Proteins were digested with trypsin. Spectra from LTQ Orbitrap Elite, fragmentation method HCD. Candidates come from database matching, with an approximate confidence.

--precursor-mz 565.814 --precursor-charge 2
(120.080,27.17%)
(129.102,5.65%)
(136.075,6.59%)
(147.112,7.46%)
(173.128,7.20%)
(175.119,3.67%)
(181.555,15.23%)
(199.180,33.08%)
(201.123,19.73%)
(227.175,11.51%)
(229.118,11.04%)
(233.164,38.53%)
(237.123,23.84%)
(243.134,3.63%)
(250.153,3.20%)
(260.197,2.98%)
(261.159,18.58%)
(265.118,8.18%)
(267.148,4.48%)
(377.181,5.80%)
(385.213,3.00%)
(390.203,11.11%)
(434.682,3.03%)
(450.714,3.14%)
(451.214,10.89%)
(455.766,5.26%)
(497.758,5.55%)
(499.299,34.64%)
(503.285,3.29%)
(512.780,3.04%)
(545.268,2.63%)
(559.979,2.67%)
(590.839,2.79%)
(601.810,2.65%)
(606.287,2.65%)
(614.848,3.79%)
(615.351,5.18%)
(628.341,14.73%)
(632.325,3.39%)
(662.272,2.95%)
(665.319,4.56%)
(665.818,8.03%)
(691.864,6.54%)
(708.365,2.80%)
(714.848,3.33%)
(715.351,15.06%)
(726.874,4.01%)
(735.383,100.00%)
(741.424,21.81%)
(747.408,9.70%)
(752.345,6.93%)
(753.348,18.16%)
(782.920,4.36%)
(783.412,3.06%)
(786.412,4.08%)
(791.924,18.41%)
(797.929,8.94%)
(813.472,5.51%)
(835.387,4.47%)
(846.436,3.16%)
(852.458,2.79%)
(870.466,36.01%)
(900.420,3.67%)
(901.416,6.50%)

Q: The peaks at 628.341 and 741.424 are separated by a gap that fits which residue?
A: The observed gap, 113.083, agrees with the residue mass of leucine or isoleucine (L/I), 113.084.

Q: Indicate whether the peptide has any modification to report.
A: No, none to report.

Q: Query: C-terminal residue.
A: R, arginine.

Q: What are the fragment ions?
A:
175.119	y1 +R
499.299	y4 +PQV
250.153	y4++
628.341	y5 +E
741.424	y6 +L
870.466	y7 +E
261.159	b2 +FL
390.203	b3 +E
503.285	b4 +L
632.325	b5 +E
852.458	y7-H2O
233.164	a2
120.080	F immonium

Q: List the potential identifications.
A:
* FLELEPQVR: very strong